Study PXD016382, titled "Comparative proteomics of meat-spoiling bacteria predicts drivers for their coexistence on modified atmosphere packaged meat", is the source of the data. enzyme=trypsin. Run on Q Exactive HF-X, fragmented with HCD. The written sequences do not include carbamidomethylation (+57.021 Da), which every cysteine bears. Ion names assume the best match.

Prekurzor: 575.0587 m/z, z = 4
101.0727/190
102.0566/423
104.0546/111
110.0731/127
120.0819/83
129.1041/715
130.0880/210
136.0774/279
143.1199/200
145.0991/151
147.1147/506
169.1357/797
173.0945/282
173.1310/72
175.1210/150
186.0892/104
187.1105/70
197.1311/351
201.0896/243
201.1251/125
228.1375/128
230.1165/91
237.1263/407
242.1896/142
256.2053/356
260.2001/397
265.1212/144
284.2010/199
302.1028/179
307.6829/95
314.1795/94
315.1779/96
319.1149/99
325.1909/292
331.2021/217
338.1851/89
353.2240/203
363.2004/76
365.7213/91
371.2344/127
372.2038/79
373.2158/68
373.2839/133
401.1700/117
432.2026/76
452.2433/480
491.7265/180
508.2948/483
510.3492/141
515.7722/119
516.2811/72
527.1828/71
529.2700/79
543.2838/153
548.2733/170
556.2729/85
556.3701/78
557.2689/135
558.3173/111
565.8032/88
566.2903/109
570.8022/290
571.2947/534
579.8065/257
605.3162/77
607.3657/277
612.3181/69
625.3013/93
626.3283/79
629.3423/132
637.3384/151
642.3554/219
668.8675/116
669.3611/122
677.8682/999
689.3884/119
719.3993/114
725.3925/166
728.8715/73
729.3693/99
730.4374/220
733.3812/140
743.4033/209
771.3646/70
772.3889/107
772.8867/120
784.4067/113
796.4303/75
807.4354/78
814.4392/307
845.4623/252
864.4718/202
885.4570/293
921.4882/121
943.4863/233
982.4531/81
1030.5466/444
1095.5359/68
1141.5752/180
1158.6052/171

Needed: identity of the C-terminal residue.
Lysine, symbol K.

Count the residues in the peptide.
Residues: 21.

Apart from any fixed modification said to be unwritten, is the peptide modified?
Yes, it has deamidation on N15.

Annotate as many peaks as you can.
y(1)+	147.1147
y(2)+	260.2001
y(3)+	373.2839
y(4)+	510.3492
y(6)+	730.4374
y(6)++	365.7213
y(7)+	845.4623
y(9)+	1030.5466
y(9)++	515.7722
y(10)+	1158.6052
y(10)++	579.8065
y(11)++	629.3423
y(12)++	677.8682
y(12)+++	452.2433
b(2)+	242.1896
b(5)+	543.2838
b(6)+	642.3554
b(7)+	743.4033
b(7)++	372.2038
b(8)+	814.4392
b(9)+	943.4863
y(1)-H2O+	129.1041
y(1)-NH3+	130.0880
y(10)-NH3+	1141.5752
y(10)-NH3++	571.2947
y(12)-NH3++	669.3611
y(13)-H2O++	733.3812
b(7)-H2O+	725.3925
b(7)-H2O++	363.2004
b(8)-H2O+	796.4303
prec-NH3++++	570.8022
int TA-CO	145.0991
int PV-CO	169.1357
int TA	173.0945
int VT-CO	173.1310
int QG	186.0892
int PV	197.1311
int AE	201.0896
int VT	201.1251
int VQ	228.1375
int DGE	302.1028
int PVQ	325.1909
int DGEV	401.1700
int PVQGQN[+0.9840]	625.3013
Imm-Q	101.0727
Imm-E	102.0566
Imm-H	110.0731
Imm-Y	136.0774

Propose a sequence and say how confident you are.
LKDGEVTAEPVQGQN[+0.9840]GYHIIK
Est. probability: 99%

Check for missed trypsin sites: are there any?
1, namely after K2.

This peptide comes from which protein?
Foldase protein PrsA (prsA, A0AAW8RA13, Carnobacterium divergens), residues 204 to 224.

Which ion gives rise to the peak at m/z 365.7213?
The peak at m/z 365.7213 is the ion y(6)++, which here means the last 6 residues (GYHIIK), charge 2+.